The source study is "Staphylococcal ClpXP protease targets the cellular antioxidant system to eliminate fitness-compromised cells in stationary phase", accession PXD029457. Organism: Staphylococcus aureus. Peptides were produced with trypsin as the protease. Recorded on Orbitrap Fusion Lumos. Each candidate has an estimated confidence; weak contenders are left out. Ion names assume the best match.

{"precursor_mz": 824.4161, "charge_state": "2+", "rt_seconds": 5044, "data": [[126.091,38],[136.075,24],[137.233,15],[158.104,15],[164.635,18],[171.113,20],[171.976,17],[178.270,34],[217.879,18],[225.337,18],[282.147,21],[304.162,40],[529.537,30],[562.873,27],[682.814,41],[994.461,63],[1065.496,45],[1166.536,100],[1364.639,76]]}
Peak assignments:
y_2 +ER	304.162
y_8	994.461
y_9 +A	1065.496
y_10 +T	1166.536
y_12 +PT	1364.639
y_12^2+	682.814
b_2 +IG	171.113
Assignment: IGIPTTAGEIEFDER 0.90
Modified residues: none | Elemental formula: C72H114N18O26 | Precursor mass error: +1.5 ppm | Share of listed intensity explained: 58% | Bond coverage: 6 of 14 | Protein match: Phosphoribosylformylglycinamidine synthase subunit PurL (purL, P65900) | Protein's organism: Staphylococcus aureus | Order not fixed by the main ion series: I1-G2, P4-T5, G8-D13, E14-R15